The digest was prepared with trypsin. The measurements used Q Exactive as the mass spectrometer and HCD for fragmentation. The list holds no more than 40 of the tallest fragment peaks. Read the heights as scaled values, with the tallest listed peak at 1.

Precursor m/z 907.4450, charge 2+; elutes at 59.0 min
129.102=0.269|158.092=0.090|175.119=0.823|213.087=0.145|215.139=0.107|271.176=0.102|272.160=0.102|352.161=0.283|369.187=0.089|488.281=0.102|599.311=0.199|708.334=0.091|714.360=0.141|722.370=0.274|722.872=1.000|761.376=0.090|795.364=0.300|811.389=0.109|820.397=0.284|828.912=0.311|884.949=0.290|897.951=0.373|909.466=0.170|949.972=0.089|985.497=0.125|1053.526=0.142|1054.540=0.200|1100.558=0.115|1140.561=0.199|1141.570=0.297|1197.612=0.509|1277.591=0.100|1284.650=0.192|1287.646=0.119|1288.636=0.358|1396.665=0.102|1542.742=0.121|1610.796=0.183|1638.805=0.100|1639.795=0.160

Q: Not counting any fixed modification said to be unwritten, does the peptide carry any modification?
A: Yes, this peptide has deamidation on Q5.

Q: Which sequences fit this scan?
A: SALEQ(+0.98)SPPELASDIAER
Posterior probability: 0.98
Other contenders: n/a

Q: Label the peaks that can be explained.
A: 158.09 is y1-NH3; 175.12 is y1; 272.16 is b3; 488.28 is y4; 599.31 is y11^2; 761.38 is y7; 811.39 is b8; 985.50 is y9-H2O; 1053.53 is b10; 1100.56 is y10; 1197.61 is y11; 1284.65 is y12; 1396.67 is y13-NH3; 1542.74 is y14; 1638.81 is y15-NH3; 1639.80 is b16

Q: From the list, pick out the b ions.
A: b3, b8, b10 and b16.